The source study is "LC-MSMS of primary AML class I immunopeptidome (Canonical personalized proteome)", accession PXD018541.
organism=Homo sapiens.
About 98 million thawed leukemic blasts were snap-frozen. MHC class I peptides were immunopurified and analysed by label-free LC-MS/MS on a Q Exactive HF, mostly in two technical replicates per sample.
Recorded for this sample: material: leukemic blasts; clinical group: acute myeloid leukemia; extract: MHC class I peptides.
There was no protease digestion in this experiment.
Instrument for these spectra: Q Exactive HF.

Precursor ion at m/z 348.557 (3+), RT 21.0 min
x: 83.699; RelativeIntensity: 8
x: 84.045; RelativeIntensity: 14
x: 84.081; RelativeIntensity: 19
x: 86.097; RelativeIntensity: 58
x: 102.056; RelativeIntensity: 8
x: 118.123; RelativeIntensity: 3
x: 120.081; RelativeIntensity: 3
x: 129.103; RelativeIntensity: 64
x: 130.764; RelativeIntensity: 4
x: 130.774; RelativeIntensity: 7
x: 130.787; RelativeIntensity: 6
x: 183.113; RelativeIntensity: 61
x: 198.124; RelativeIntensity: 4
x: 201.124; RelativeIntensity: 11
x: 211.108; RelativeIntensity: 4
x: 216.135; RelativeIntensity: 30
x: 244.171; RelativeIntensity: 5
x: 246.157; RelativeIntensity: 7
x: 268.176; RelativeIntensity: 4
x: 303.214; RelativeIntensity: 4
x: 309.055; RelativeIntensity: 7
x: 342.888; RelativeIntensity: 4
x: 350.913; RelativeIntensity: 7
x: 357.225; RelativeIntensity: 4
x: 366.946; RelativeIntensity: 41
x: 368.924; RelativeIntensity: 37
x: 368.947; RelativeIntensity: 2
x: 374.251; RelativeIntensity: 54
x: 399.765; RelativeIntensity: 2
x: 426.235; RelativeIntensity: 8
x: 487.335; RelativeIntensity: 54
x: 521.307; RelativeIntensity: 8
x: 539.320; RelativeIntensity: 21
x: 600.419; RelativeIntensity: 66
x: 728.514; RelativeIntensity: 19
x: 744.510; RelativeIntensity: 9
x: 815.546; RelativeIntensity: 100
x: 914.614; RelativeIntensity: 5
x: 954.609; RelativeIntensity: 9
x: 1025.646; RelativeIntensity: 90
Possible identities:
  EVSKIIKRA - confident
Formula: C46H86N14O13
Explained intensity: 57%
Backbone bonds with an ion: 8 of 8
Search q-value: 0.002
Protein: Protein O-GlcNAcase (OGA, O60502)
Residues: 266-274
Organism: Homo sapiens
Measured neutral mass: 1042.649 Da
Peak annotations: 84.045: immonium E-H2O, 84.081: immonium K-NH3, 86.097: immonium L/I, 102.056: a1, 198.124: int SK-H2O, 201.124: a2, 211.108: b2-H2O, 216.135: int SK, 244.171: y4^2, 246.157: y2, 357.225: y3-NH3, 374.251: y3, 426.235: b4-H2O, 487.335: y4, 539.320: b5-H2O, 600.419: y5, 728.514: y6, 815.546: y7, 914.614: y8, 954.609: b8